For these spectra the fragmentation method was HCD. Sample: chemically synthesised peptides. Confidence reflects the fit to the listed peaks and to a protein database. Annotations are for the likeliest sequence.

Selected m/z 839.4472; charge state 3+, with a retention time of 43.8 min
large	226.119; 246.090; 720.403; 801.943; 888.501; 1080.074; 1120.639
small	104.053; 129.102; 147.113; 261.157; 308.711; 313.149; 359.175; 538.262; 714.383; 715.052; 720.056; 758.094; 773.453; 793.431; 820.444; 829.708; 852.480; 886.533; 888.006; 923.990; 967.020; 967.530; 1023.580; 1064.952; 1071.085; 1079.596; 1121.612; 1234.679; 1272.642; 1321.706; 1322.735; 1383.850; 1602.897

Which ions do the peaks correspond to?
- 104.053: immonium M
- 129.102: y1-H2O
- 147.113: y1
- 226.119: PQ internal
- 246.090: b2
- 261.157: y2
- 313.149: PQS internal
- 359.175: b3
- 720.056: y21+++
- 773.453: y7
- 793.431: y15-NH3++
- 801.943: y15++
- 852.480: y16++
- 886.533: y8
- 888.006: y17++
- 888.501: y17++ iso1
- 967.020: y19++
- 967.530: y19++ iso1
- 1023.580: y9
- 1071.085: y21-NH3++
- 1079.596: y21++
- 1120.639: y10
- 1234.679: y11
- 1321.706: y12
- 1602.897: y15

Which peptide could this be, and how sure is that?
MNLPQSAATPALSNPHLTAVLQNK
Estimated confidence: confident
Next best: none found